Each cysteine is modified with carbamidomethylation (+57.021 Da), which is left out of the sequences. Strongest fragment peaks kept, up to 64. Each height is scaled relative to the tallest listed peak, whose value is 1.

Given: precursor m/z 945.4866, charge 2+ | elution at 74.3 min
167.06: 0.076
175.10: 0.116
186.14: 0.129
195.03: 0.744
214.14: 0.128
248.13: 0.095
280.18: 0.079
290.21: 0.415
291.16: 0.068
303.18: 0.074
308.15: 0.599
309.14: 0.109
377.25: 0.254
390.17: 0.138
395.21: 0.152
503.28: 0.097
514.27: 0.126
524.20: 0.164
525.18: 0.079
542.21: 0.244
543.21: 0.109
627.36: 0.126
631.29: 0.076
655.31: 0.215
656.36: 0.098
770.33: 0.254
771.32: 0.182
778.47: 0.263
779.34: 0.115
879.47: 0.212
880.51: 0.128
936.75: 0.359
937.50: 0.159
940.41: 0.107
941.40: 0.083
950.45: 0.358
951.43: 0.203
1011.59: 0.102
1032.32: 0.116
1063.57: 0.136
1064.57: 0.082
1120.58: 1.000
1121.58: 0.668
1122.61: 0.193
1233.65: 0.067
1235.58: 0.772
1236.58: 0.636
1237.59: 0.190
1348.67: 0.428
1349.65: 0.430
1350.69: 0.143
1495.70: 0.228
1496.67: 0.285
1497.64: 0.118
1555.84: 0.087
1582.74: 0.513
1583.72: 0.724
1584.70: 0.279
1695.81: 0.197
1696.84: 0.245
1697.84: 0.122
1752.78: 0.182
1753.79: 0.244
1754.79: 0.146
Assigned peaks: a2 = 167.06 | y1 = 175.10 | b2 = 195.03 | a3 = 280.18 | b3-H2O = 290.21 | y3 = 303.18 | b3 = 308.15 | y4 = 390.17 | b4 = 395.21 | y5 = 503.28 | a5 = 514.27 | b5-H2O = 524.20 | b5 = 542.21 | b5 13C = 543.21 | a6 = 627.36 | y6 = 631.29 | b6 = 655.31 | b6 13C = 656.36 | b7 = 770.33 | y7 = 778.47 | y7 13C = 779.34 | y8 = 879.47 | y8 13C = 880.51 | precursor-H2O++ = 936.75 | b9 = 940.41 | y9 = 950.45 | y9 13C = 951.43 | b10 = 1011.59 | y10 = 1063.57 | y10 13C = 1064.57 | y11 = 1120.58 | y11 13C = 1121.58 | y12 = 1235.58 | y12 13C = 1236.58 | y13 = 1348.67 | y13 13C = 1349.65 | y14 = 1495.70 | y15 = 1582.74 | y16 = 1695.81 | y16 13C = 1696.84 | y17 = 1752.78 | y17 13C = 1753.79
Best candidate: HGISFIDGLATFQISGAR 0.90
Modified residues: none
Chemical formula: C85H132N24O25
Monoisotopic mass: 1888.9795 Da
Mass error: -11.1 ppm
Matched intensity: 75%
Bond coverage: 16 of 17
Protein match: Titin (TTN, Q8WZ42)
Order not fixed by the main ion series: G16-A17

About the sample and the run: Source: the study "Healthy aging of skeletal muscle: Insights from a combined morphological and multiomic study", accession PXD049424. The sample originates from Homo sapiens. The digest was prepared with trypsin. Instrument: Orbitrap Fusion Lumos (fragmentation by HCD). The fragment scans are low resolution (about ±0.5 m/z).